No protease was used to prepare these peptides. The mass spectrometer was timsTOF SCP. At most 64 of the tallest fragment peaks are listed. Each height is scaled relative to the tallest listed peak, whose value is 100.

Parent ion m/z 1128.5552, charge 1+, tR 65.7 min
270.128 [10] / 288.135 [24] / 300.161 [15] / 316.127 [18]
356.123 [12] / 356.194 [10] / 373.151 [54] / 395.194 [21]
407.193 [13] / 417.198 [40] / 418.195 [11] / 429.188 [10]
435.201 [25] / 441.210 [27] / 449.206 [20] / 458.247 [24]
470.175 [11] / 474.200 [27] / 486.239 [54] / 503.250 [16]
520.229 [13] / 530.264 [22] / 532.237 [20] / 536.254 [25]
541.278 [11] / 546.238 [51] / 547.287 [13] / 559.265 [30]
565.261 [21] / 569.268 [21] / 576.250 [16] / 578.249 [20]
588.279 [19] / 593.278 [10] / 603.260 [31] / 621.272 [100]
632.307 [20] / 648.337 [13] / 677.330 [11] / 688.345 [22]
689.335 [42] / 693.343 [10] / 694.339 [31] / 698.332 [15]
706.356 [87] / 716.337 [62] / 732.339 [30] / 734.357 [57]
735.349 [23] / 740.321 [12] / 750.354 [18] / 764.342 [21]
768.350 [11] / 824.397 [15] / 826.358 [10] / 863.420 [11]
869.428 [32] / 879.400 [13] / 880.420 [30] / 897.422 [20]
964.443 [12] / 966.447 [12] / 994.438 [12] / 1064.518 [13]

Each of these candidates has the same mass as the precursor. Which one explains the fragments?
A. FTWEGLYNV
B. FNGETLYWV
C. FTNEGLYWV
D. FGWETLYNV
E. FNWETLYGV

FTWEGLYNV, option A. The matched b and y ions number 7 for A, 0 for B, 1 for C, 5 for D and 0 for E.

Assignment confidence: confident, 99%
Interpreted peaks: 395.194 (y3); 694.339 (y6); 880.420 (y7); 435.201 (b3); 621.272 (b5); 734.357 (b6); 897.422 (b7); 677.330 (y6-NH3); 863.420 (y7-NH3); 964.443 (y8-NH3); 546.238 (b4-H2O); 603.260 (b5-H2O); 716.337 (b6-H2O); 879.400 (b7-H2O); 994.438 (b8-NH3); 593.278 (a5); 706.356 (a6); 869.428 (a7); 300.161 (internal EGL); 373.151 (internal WEG); 474.200 (internal TWEG); 486.239 (internal WEGL); 735.349 (b6 M+1)